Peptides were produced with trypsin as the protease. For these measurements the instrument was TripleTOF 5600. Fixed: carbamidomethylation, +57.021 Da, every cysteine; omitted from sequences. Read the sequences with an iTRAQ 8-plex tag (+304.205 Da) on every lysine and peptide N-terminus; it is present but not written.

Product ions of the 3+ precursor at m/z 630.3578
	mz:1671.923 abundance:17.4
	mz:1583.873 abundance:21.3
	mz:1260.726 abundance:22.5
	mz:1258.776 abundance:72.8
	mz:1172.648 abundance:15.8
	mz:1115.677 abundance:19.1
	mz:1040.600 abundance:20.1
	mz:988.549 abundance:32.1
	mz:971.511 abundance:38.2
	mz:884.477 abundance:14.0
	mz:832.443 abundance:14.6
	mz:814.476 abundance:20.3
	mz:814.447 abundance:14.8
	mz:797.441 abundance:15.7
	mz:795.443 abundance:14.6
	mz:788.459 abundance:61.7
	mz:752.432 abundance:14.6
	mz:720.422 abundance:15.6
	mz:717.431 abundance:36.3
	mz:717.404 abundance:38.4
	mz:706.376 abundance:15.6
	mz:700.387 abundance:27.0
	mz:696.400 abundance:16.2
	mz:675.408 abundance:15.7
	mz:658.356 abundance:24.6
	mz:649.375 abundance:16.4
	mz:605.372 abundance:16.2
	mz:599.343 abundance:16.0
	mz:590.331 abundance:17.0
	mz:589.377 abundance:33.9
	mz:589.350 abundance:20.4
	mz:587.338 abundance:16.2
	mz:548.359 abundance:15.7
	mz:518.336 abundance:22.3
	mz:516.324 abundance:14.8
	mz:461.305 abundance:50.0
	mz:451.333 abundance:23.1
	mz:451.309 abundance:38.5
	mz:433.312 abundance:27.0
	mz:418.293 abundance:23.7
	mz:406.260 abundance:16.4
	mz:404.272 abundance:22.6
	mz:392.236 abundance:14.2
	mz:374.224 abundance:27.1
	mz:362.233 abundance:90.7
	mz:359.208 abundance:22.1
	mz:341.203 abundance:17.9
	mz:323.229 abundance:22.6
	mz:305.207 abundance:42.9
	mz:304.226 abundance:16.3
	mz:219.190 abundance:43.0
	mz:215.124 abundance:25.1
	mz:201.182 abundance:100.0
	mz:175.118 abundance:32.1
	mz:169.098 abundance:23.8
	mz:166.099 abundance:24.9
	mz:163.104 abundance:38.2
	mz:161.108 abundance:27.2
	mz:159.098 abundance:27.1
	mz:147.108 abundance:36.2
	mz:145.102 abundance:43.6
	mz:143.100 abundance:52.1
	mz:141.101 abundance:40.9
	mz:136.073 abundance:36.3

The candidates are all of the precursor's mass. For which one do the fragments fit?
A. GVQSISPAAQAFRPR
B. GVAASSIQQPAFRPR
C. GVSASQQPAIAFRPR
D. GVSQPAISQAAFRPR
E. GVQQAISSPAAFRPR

Final answer: E, GVQQAISSPAAFRPR.

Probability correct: 99%
Annotation:
- y1, 175.12
- y6²⁺, 359.21
- b1, 362.23
- a2, 433.31
- b2, 461.31
- b3, 589.35
- b4-NH3, 700.39
- y13-NH3²⁺, 706.38
- y6, 717.40
- b4, 717.43
- b5, 788.46
- y7-NH3, 797.44
- y7, 814.48
- y8-NH3, 884.48
- y9-NH3, 971.51
- y9, 988.55
- b9, 1172.65